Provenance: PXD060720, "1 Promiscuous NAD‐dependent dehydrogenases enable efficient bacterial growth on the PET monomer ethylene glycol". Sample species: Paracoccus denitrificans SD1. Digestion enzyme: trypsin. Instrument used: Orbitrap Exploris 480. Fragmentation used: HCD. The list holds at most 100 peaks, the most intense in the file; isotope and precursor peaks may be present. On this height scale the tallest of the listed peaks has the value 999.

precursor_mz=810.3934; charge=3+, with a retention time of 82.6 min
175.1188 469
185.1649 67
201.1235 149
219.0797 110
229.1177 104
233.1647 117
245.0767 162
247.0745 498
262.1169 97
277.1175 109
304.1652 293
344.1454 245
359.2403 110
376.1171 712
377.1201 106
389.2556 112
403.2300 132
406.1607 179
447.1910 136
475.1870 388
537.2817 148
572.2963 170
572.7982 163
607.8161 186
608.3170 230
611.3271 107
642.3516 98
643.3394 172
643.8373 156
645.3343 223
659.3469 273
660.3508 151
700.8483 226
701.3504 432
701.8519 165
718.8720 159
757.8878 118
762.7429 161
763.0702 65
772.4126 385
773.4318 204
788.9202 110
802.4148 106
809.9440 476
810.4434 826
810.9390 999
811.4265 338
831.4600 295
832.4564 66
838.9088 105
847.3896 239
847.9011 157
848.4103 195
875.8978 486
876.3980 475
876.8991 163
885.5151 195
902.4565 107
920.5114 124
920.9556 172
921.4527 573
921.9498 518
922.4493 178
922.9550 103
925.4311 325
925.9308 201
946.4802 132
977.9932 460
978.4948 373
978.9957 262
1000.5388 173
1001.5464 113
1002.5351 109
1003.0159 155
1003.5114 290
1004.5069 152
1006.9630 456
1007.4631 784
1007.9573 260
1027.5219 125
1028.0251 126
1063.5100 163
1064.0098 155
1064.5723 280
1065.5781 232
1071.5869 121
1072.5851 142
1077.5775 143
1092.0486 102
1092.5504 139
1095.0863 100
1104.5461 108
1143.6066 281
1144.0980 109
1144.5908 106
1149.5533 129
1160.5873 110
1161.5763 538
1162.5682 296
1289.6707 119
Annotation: 175.1188 -> y1+ | 403.2300 -> y3+ | 831.4600 -> y7+ | 946.4802 -> y8+ | 1003.5114 -> y9+ | 1104.5461 -> y10+ | 1161.5763 -> y11+ | 1289.6707 -> y12+ | 645.3343 -> y12++ | 718.8720 -> y13++ | 921.4527 -> y16++ | 977.9932 -> y17++ | 1027.5219 -> y18++ | 1092.0486 -> y19++ | 1149.5533 -> y20++ | 247.0745 -> b2+ | 376.1171 -> b3+ | 475.1870 -> b4+ | 838.9088 -> y15-H2O++ | 219.0797 -> a2+ | 447.1910 -> a4+ | 344.1454 -> DEV internal | 406.1607 -> FEE internal | 377.1201 -> b3+ 13C | 832.4564 -> y7+ 13C | 921.9498 -> y16++ 13C | 922.4493 -> y16++ 13C2 | 922.9550 -> y16++ 13C3 | 978.4948 -> y17++ 13C | 978.9957 -> y17++ 13C2 | 1004.5069 -> y9+ 13C | 1028.0251 -> y18++ 13C | 1092.5504 -> y19++ 13C
First choice: MDEVIFEEFKGTGN[Deamidated]SEIVLDR, probability 0.90
PTMs: deamidation on N14
Chemical formula: C106H165N25O38S
Error: +4.8 ppm
Stretches of unproven order: F6-E8, S15-V18, L19-D20